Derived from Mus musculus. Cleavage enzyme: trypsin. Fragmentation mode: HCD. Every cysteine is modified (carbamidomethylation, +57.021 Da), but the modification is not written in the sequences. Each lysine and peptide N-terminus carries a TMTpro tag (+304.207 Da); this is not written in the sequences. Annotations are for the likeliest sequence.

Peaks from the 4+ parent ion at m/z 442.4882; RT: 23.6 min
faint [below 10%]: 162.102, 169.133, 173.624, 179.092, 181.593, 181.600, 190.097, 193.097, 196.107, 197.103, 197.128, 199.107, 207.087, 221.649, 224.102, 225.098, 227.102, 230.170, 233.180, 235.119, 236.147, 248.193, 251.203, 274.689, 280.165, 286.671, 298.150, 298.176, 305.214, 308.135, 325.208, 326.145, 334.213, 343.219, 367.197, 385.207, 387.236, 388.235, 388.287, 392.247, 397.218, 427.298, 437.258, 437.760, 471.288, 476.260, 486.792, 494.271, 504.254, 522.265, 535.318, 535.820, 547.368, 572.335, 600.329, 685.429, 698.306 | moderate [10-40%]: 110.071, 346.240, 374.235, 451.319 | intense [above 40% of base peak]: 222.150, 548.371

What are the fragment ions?
y1 +K = 451.319, y2 +P = 548.371, y2++ = 274.689, y3 +H = 685.429, y3++ = 343.219, y5++ +TS = 437.258, y6++ +V = 486.792, y7++ +P = 535.318, b3 +S(+79.97)PE = 698.306, b2-H3PO4 = 471.288, b3-H3PO4 = 600.329, int(PVT-H2O) = 280.165, int(PVT) = 298.176, int(TSH-H2O) = 308.135, int(TSH) = 326.145, int(PVTS) = 385.207, int(PVTSH) = 522.265, imm H = 110.071, whole tag = 305.214, y5++ M+1 = 437.760

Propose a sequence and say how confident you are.
S(+79.97)PEPVTSHPK (prob. 0.99)

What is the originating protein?
Titin (Ttn, A2ASS6), residues 34476 to 34485.

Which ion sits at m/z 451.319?
The ion y1 gives the peak at m/z 451.319; it corresponds to the last residue (K), charge 1+.

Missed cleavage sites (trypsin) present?
The peptide contains none.

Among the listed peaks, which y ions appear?
y1, y2, y3, y5, y6 and y7.